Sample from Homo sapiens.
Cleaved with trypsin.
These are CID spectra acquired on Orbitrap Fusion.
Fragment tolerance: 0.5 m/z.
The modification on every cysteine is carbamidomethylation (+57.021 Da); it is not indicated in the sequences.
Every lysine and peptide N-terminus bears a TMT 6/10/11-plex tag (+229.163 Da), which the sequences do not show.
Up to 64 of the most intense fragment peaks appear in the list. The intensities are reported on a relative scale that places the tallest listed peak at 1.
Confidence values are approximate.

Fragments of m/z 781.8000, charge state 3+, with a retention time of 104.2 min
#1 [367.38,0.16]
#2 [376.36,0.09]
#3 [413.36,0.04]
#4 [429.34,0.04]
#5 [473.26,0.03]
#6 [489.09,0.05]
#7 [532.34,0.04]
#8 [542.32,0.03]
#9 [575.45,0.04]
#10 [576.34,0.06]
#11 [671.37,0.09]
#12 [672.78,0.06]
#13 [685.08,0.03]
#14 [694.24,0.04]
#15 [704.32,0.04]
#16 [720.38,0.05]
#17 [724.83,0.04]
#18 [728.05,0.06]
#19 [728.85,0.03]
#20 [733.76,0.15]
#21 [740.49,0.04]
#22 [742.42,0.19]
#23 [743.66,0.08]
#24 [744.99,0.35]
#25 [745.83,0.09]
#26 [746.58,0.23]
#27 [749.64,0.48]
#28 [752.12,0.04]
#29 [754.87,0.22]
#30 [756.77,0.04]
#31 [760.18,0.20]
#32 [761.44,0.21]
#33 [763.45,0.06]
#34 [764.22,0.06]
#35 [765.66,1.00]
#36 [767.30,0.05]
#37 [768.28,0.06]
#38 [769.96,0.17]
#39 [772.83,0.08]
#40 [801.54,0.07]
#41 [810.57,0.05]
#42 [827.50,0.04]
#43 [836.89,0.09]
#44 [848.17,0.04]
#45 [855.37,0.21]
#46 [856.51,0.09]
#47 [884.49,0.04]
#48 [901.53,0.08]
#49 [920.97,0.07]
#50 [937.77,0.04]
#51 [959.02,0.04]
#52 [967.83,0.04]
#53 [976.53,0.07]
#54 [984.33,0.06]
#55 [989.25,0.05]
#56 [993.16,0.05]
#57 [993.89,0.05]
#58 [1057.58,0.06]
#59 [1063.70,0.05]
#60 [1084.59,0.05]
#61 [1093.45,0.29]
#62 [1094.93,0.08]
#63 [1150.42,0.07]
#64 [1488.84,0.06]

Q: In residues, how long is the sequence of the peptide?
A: 16 residues in total.

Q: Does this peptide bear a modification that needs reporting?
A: No, nothing to report.

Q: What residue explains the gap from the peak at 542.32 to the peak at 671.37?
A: Observed difference: 129.05. Matching residue: glutamate (E). Residue mass: 129.04.

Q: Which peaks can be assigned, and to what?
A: 376.36 = y(1) | 733.76 = y(2) | 367.38 = y(2) 2+ | 976.53 = y(5) | 1063.70 = y(6) | 1488.84 = y(10) | 744.99 = y(10) 2+ | 801.54 = y(11) 2+ | 836.89 = y(12) 2+ | 429.34 = b(2) | 542.32 = b(3) | 671.37 = b(4) | 742.42 = b(5) | 855.37 = b(6) | 901.53 = y(13) 2+ or y(4)-H2O | 856.51 = b(6) iso1

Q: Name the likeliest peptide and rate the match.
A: QALEALPQLSSGADKK
ID confidence: high

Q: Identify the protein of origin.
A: Exocyst complex component 2 (EXOC2, Q96KP1), residues 879 to 894.

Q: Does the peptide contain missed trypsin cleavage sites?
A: Number missed: 1, directly after K15.